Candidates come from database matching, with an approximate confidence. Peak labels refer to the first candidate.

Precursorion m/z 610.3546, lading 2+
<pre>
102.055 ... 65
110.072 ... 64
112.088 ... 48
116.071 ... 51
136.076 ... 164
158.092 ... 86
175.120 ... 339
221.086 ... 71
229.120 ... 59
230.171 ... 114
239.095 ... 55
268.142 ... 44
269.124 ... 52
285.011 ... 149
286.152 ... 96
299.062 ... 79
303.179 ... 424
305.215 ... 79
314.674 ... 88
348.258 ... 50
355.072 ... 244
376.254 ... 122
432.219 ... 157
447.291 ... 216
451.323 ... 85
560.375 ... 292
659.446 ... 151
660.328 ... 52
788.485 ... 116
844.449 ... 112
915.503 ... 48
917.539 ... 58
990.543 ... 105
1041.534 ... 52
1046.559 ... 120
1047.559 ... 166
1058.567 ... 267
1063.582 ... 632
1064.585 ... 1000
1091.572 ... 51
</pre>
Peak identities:
| m/z | ion |
|---|---|
| 303.179 | y2 |
| 175.120 | y1 |
| 560.375 | b3 |
| 447.291 | b2 |
| 432.219 | y3 |
| 659.446 | b4 |
| 376.254 | b1 |
| 788.485 | b5 |
| 844.449 | y7 |
| 286.152 | y2-17 |
| 158.092 | y1-17 |
| 305.215 | cleaved tag |
| 102.055 | immonium E |
| 917.539 | b6 |
| 660.328 | y5 |
| 348.258 | a1 |
| 112.088 | immonium R-17 |
ID: (tmtpro)-AAIVEEQR
Certainty: high
Modified residues: a TMTpro tag on the N-terminus | Monoisotopic mass: 1218.6893 Da | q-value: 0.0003 | From protein: Coiled-coil domain-containing protein 91 (Ccdc91, Q9D8L5) | Organism: Mus musculus | Order taken from the database: none

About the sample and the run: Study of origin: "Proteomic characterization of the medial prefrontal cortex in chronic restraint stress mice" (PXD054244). Sample from Mus musculus. Sample details: material: medial prefrontal cortex. The peptides come from proteins digested with trypsin. MS used: Orbitrap Fusion Lumos.